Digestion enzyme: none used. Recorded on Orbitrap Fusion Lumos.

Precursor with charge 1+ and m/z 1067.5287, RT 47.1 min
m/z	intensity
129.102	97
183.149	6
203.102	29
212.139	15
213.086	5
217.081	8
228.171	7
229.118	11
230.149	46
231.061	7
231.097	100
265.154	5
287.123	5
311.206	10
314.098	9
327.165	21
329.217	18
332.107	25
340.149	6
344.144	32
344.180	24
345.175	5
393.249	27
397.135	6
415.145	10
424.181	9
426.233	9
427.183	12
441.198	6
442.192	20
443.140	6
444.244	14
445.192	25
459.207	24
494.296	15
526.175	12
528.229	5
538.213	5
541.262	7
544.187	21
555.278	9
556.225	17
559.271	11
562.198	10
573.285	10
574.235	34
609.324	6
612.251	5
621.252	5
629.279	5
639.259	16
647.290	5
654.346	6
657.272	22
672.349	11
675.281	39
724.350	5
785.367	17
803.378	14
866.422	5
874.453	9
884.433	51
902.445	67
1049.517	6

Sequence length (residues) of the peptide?
Residues: 9.

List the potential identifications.
* TEIDDTKVF (99%)

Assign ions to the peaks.
  265.154 y2
  393.249 y3
  494.296 y4
  609.324 y5
  724.350 y6
  231.097 b2
  344.180 b3
  459.207 b4
  574.235 b5
  675.281 b6
  803.378 b7
  902.445 b8
  441.198 b4-18
  556.225 b5-18
  657.272 b6-18
  785.367 b7-18
  884.433 b8-18
  203.102 a2
  647.290 a6
  874.453 a8
  1049.517 precursor-18
  212.139 int(TK-18)
  217.081 int(DT)
  228.171 int(KV)
  229.118 int(ID)
  230.149 int(TK)
  231.061 int(DD)
  311.206 int(TKV-18)
  314.098 int(DDT-18)
  327.165 int(DTK-18)
  329.217 int(TKV)
  332.107 int(DDT)
  344.144 int(IDD)
  345.175 int(DTK)
  444.244 int(DTKV)
  445.192 int(IDDT)

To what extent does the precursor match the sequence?
Theoretical m/z 1067.5255; mass error +3.0 ppm.

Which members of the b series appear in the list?
b2, b3, b4, b5, b6, b7 and b8.

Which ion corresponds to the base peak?
The peak at m/z 231.097 belongs to b2, i.e. the first 2 residues (TE), charge 1+.